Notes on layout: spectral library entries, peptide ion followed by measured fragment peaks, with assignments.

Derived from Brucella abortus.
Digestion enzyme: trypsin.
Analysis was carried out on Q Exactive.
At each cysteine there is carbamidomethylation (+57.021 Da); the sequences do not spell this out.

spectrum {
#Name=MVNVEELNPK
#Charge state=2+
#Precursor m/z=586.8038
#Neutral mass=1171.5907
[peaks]
[129.103:14.5] <y1-H2O>, [130.087:3.3] <y1-NH3>, [136.076:3.8], [147.113:10.5] <y1>, [157.134:3.1],
[158.101:42.5], [169.097:8.0], [171.111:3.4], [175.119:33.8], [185.151:13.2],
[186.124:21.1] <int(VN-CO)>, [187.145:4.7], [203.122:100.0] <a2>, [212.925:7.2], [214.119:18.6] <int(VN)>,
[215.139:4.9], [226.155:3.0] <y2-H2O>, [229.099:18.5], [231.117:23.1] <b2>, [244.166:36.7] <y2>,
[254.148:8.2], [259.092:4.6] <int(EE)>, [260.197:4.8], [271.176:8.8], [284.196:4.9],
[289.161:9.2], [300.130:22.6], [303.203:3.4], [327.201:9.8], [328.168:6.5],
[341.181:11.1] <y3-NH3>, [342.218:3.0], [343.194:6.3], [345.159:23.9] <b3>, [358.210:17.5] <y3>,
[372.175:3.4] <int(EEL)>, [402.271:4.3], [413.215:4.6], [416.233:3.2], [471.290:11.6] <y4>,
[472.200:8.9], [486.220:3.3] <int(EELN)>, [503.255:5.1], [511.327:3.7], [570.301:29.5],
[573.323:3.9], [578.267:3.7], [600.332:14.9] <y5>, [618.284:4.4], [632.366:3.0],
[711.366:4.3] <y6-H2O>, [712.359:3.4] <y6-NH3>, [729.378:43.5] <y6>, [731.359:3.6], [786.397:2.9],
[802.407:21.6], [828.448:14.8] <y7>, [925.459:8.2] <y8-NH3>, [931.461:8.9], [942.491:45.8] <y8>,
[958.500:17.1], [959.478:8.1], [1041.547:7.8], [1059.543:5.0]
}
Assignment confidence: 99%